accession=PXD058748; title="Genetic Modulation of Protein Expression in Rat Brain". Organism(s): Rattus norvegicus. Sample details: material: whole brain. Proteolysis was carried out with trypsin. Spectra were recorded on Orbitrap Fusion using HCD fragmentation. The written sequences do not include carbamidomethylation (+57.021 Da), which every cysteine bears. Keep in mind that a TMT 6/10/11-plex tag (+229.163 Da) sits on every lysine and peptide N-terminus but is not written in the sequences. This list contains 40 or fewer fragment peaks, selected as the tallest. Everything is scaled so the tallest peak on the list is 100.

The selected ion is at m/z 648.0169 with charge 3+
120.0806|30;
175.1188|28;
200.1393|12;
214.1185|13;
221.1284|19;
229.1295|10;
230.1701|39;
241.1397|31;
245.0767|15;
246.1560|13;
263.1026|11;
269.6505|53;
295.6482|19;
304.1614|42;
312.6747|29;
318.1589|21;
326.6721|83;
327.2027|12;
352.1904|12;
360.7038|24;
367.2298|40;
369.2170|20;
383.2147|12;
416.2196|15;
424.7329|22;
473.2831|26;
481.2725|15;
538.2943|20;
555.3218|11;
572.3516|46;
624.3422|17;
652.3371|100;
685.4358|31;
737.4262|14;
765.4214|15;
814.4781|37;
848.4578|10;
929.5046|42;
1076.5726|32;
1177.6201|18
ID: HNGNITFDEIVNIAR
Estimated confidence: firm
Molecular formula: C82[13C]4H137N24[15N]O26
Bond coverage: 13 of 14
Assigned peaks: imm. F 120.0806, y(1) 175.1188, internal VN 214.1185, y(2)-NH3 229.1295, tag ion 230.1701, b(2)++ 241.1397, internal DE 245.0767, y(2) 246.1560, internal FD 263.1026, b(3)++ 269.6505, b(4)-NH3++ 318.1589, b(4)++ 326.6721, internal IVN 327.2027, b(1) 367.2298, b(5)++ 383.2147, b(6)-H2O++ 424.7329, y(4) 473.2831, b(2) 481.2725, b(3) 538.2943, y(5)-NH3 555.3218, y(5) 572.3516, a(4) 624.3422, b(4) 652.3371, y(6) 685.4358, a(5) 737.4262, b(5) 765.4214, y(7) 814.4781, b(6)-H2O 848.4578, y(8) 929.5046, y(9) 1076.5726, y(10) 1177.6201